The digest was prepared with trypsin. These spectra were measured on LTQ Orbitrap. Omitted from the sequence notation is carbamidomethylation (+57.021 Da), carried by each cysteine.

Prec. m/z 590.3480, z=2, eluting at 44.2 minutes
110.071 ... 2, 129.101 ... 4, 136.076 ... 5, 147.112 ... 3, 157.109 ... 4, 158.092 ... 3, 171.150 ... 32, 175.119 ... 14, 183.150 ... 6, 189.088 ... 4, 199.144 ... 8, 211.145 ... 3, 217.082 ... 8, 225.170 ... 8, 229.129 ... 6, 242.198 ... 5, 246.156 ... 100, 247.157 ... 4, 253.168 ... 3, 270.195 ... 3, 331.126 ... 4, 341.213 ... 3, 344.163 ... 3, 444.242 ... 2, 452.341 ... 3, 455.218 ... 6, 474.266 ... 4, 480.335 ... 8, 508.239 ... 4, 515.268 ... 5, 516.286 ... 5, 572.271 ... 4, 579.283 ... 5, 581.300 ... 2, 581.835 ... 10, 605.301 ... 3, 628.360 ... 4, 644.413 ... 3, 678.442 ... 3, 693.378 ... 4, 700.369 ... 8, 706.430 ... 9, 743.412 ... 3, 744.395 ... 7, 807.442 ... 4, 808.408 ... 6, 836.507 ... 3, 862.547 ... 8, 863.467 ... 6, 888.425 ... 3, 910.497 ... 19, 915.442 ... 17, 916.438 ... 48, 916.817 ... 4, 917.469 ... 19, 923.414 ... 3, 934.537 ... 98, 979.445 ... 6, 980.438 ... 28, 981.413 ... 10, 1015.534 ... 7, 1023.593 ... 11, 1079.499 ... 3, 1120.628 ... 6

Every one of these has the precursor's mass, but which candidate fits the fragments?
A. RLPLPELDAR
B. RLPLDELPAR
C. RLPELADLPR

Answer A: RLPLPELDAR. A count of matched b and y ions gives 10 for A, 8 for B and 4 for C.

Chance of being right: 99%
Peaks accounted for: 175.119 [y1], 246.156 [y2], 474.266 [y4], 700.369 [y6], 910.497 [y8], 1023.593 [y9], 270.195 [b2], 480.335 [b4], 706.430 [b6], 934.537 [b8], 157.109 [y1-H2O], 158.092 [y1-NH3], 229.129 [y2-NH3], 253.168 [b2-NH3], 242.198 [a2], 581.835 [prec-NH3^2+], 183.150 [int LP-CO], 211.145 [int LP], 455.218 [int PELD]